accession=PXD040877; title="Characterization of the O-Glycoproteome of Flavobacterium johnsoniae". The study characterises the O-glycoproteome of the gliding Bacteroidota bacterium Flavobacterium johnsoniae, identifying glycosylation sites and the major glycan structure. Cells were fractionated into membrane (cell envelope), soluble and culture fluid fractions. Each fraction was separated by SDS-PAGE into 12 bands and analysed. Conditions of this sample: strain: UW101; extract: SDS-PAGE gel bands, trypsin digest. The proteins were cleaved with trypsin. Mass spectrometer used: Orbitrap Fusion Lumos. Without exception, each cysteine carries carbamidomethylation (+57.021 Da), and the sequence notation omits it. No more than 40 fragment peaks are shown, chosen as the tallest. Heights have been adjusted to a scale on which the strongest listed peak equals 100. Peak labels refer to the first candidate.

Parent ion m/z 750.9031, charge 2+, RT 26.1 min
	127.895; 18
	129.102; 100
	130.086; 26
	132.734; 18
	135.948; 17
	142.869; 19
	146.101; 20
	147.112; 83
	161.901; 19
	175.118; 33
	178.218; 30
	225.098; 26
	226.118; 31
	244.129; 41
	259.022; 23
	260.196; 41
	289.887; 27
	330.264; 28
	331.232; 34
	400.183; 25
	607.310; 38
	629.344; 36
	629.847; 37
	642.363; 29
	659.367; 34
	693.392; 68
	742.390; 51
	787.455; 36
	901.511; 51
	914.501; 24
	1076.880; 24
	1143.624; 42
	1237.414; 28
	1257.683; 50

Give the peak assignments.
y1-H2O 129.10
y1-NH3 130.09
y1 147.11
b2-H2O 226.12
b2 244.13
y2 260.20
y3 331.23
AEQA internal 400.18
y11 2+ 629.34
y11 2+ iso1 629.85
y6 659.37
y12 2+ 693.39
parent-NH3 2+ 742.39
y7 787.46
y8 901.51
y10 1143.62
y11 1257.68

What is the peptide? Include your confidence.
* DKNELNKAEQALK, 0.99

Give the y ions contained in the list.
y1, y2, y3, y6, y7, y8, y10, y11 and y12.